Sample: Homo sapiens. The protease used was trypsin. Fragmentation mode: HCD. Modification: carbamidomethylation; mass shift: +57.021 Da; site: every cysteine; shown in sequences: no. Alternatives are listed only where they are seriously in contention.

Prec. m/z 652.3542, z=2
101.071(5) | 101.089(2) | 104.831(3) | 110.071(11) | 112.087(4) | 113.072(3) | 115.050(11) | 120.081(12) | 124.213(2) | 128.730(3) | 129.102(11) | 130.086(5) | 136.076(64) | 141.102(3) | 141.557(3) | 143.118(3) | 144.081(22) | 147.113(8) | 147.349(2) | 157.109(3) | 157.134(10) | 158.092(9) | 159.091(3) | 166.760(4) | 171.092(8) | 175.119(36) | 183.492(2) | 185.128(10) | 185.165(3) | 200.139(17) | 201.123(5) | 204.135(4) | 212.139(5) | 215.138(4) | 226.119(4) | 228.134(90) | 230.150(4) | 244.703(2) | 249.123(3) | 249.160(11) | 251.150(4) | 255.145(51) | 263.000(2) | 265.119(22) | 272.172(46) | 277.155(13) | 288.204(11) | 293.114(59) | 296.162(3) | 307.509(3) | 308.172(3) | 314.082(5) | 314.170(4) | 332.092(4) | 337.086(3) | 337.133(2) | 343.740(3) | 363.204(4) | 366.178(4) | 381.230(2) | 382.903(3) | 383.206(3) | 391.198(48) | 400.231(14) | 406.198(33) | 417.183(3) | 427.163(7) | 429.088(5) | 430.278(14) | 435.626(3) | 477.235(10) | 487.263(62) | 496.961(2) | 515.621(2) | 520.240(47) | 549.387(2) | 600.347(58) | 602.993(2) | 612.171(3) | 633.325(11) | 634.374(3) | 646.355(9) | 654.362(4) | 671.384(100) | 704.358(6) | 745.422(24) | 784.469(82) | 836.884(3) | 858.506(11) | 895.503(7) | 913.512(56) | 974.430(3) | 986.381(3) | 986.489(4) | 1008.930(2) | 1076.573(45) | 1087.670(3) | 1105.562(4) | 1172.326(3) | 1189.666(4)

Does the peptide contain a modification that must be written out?
Yes, as follows: carbamylation on the N-terminus.

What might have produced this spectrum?
(carb)-AIYELAISQPR
Est. probability: 0.99

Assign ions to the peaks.
| m/z | ion |
|---|---|
| 175.119 | y1 |
| 272.172 | y2 |
| 400.231 | y3 |
| 487.263 | y4 |
| 600.347 | y5 |
| 671.384 | y6 |
| 784.469 | y7 |
| 913.512 | y8 |
| 1076.573 | y9 |
| 1189.666 | y10 |
| 115.050 | b1 |
| 228.134 | b2 |
| 391.198 | b3 |
| 520.240 | b4 |
| 633.325 | b5 |
| 704.358 | b6 |
| 157.109 | y1-H2O |
| 158.092 | y1-NH3 |
| 255.145 | y2-NH3 |
| 383.206 | y3-NH3 |
| 654.362 | y6-NH3 |
| 895.503 | y8-H2O |
| 200.139 | a2 |
| 363.204 | a3 |
| 157.134 | internal LA-CO |
| 185.128 | internal LA |
| 201.123 | internal IS |
| 226.119 | internal QP |
| 249.160 | internal IY-CO |
| 265.119 | internal YE-CO |
| 277.155 | internal IY |
| 293.114 | internal YE |
| 296.162 | internal ELA-H2O |
| 314.170 | internal ELA |
| 406.198 | internal IYE |
| 477.235 | internal YELA |
| 101.071 | immonium Q |
| 112.087 | immonium R-NH3 |
| 136.076 | immonium Y |

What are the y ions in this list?
y1, y2, y3, y4, y5, y6, y7, y8, y9 and y10.

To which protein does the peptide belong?
Crooked neck-like protein 1 (CRNKL1, Q9BZJ0), residues 661 to 671.